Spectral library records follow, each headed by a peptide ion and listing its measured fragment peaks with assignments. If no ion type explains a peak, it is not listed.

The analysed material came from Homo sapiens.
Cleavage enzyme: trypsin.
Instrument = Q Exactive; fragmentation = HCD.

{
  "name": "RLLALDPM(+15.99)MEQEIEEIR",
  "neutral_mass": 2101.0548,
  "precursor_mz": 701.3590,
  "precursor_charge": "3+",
  "mz_array": [926.518, 788.407, 682.423, 659.372, 567.398, 546.289, 539.402, 454.313, 390.243, 383.277, 300.156, 298.211, 288.202, 271.175, 175.119, 158.092, 157.108],
  "intensity_array": [12, 8, 100, 21, 12, 27, 8, 24, 10, 8, 10, 43, 43, 6, 81, 5, 4],
  "annotation": ["b8+", "y6+", "b6+", "y5+", "b5+", "y4+", "a5+", "b4+", "b7++", "b3+", "int ALD", "int LLA", "y2+", "y2-NH3+", "y1+", "y1-NH3+", "y1-H2O+"]
}
Probability: 85%
Alternative assignments: RLLALDPMM(+15.99)EQEIEEIR, probability 15%